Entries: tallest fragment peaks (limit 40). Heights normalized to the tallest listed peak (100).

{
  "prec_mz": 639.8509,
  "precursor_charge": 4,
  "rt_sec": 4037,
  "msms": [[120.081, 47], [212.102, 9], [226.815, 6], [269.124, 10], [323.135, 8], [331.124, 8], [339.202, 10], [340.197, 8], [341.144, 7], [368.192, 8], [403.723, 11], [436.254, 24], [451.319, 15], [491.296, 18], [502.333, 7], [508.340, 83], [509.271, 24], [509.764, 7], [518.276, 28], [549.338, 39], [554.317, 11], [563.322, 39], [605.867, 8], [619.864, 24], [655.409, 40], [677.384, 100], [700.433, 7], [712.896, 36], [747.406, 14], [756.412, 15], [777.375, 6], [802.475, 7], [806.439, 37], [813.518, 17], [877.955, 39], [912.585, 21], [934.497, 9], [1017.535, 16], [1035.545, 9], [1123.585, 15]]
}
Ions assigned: 451.319 = y1 +K(+304.21) | 508.340 = y2 +G | 655.409 = y3 +F | 802.475 = y4 +F | 491.296 = b3^2 +(+304.21)-K(+304.21)ED | 563.322 = b5^2 +GS | 619.864 = b6^2 +I | 677.384 = b7^2 +D | 712.896 = b8^2 +A | 756.412 = b9^2 +S | 877.955 = b11^2 +QD | 554.317 = b5-H2O^2 | 747.406 = b9-H2O^2 | 331.124 = internal SQD | 120.081 = imm(F)
Shortlist:
1) (+304.21)-K(+304.21)EDGSIDASQDFFGK(+304.21) (prob. 99%)
Modifications: a TMTpro tag on the N-terminus, a TMTpro tag on K1 and a TMTpro tag on K15
Explained intensity: 59%
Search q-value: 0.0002
Source protein: Asparagine--tRNA ligase (asnS, Q6MP15)
Residues whose order the peaks leave open: K1-D3, G4-S5, Q10-D11

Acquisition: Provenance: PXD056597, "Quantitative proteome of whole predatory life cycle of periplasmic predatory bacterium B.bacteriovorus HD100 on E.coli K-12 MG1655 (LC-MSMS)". The sample under study is from Bdellovibrio bacteriovorus HD100. Conditions of this sample: strain: HD100 and K-12 MG1655; material: cell pellet; genotype: wild type; medium: Ca/HEPES buffer. Digested with trypsin. The experiment used Orbitrap Fusion Lumos as its mass spectrometer.